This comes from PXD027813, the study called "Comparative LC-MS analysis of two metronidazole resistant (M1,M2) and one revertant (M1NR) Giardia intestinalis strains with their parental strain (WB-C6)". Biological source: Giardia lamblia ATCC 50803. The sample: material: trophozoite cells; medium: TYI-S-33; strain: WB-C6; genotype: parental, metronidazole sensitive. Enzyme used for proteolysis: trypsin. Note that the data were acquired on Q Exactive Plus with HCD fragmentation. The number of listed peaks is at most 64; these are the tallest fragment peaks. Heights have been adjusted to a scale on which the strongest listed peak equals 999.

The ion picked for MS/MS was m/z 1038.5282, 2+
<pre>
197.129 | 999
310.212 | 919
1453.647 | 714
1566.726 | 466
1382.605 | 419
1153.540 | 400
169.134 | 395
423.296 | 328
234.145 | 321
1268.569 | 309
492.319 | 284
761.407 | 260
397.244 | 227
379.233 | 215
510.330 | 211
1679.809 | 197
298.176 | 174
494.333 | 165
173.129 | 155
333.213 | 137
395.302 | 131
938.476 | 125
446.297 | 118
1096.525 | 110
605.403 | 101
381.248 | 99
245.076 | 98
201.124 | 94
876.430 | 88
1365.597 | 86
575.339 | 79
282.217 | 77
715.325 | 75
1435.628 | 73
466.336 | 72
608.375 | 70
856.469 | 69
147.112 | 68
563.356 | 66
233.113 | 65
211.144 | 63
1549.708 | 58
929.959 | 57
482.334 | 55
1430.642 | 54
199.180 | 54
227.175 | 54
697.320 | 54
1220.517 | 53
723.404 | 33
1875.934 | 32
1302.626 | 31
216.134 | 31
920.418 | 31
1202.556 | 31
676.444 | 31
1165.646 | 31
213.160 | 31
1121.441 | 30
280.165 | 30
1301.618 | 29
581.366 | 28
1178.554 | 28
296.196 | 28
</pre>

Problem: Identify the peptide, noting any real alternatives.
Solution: SIPVIIANN(deam)GGYDGEELVSK, 99%

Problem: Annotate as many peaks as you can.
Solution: y1 147.112, PV-CO internal 169.134, a2 173.129, PV internal 197.129, II-CO internal 199.180, b2 201.124, IP internal 211.144, VI internal 213.160, y2-H2O 216.134, II internal 227.175, y2 234.145, b3-H2O 280.165, b3 298.176, IPV internal 310.212, y3 333.213, b4-H2O 379.233, b4 397.244, IPVI internal 423.296, y4 446.297, a5 482.334, b5-H2O 492.319, PVIIA internal 494.333, b5 510.330, y5 575.339, b6-H2O 605.403, PVIIAN internal 608.375, b7-H2O 676.444, y7 761.407, y8 876.430, y18-NH3++ 929.959, y18++ 938.476, y10 1096.525, y11 1153.540, y12 1268.569, y13 1382.605, y14-H2O 1435.628, y14 1453.647, y15-NH3 1549.708, y15 1566.726, y16 1679.809, y18 1875.934